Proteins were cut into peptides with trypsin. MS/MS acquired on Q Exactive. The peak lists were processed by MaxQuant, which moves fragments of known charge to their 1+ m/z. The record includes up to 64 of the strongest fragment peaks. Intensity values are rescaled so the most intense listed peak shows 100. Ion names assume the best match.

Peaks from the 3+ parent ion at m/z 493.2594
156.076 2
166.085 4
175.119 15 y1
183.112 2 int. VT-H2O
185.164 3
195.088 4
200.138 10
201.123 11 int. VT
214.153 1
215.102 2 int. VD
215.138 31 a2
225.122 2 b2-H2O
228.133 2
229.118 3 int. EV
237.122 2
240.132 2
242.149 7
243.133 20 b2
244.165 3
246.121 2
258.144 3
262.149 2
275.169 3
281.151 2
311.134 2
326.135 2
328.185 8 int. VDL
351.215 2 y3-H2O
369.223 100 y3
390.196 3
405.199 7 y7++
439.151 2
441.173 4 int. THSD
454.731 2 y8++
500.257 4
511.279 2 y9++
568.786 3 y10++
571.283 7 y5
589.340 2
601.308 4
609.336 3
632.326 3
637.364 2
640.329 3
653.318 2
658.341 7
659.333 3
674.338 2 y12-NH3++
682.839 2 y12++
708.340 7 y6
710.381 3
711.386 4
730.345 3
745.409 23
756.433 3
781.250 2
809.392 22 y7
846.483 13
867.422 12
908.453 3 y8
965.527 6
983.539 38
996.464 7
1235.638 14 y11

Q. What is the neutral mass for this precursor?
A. 1476.756 Da, obtained as 3 × (m/z − 1.00728).

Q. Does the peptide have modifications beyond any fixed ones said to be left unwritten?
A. None to report.

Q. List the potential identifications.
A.
  IEVDLVTHSDPPR, 0.99

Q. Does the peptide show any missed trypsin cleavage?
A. No site was missed.